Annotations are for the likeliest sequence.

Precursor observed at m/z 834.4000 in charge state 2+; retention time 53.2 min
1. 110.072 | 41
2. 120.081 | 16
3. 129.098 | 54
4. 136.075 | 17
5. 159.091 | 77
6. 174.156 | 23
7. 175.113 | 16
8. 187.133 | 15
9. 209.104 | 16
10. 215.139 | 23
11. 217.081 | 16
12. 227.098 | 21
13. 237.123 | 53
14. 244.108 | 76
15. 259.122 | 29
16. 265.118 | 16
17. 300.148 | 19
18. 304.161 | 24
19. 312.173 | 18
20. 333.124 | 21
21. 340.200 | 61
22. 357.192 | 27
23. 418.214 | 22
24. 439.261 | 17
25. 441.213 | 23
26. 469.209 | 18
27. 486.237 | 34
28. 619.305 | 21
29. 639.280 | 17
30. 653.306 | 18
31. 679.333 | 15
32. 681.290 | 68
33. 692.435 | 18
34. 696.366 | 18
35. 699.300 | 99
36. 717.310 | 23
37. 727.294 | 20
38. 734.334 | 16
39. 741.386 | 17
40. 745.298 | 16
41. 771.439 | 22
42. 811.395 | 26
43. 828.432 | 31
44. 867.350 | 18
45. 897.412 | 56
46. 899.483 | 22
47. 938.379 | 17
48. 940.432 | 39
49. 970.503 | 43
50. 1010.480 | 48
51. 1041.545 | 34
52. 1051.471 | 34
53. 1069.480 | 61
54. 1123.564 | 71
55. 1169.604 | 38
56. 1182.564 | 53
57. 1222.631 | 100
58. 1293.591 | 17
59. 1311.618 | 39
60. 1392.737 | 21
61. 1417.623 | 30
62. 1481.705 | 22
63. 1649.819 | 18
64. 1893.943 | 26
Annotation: 340.200 -> y3 | 439.261 -> y4 | 696.366 -> y6 | 811.395 -> y7 | 940.432 -> y8 | 1069.480 -> y9 | 1182.564 -> y10 | 1311.618 -> y11 | 1481.705 -> y13 | 244.108 -> b2 | 357.192 -> b3 | 486.237 -> b4 | 679.333 -> y6-NH3 | 1051.471 -> y9-H2O | 1293.591 -> y11-H2O | 110.072 -> imm H | 159.091 -> imm W
Assignment: WGLEIEEDQEVHAL
Probability correct: 99%
Chemical formula: C74H110N18O26; Monoisotopic mass: 1666.7839 Da; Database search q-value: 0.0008; Cleavage: one end was not made by the enzyme

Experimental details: Digest: trypsin.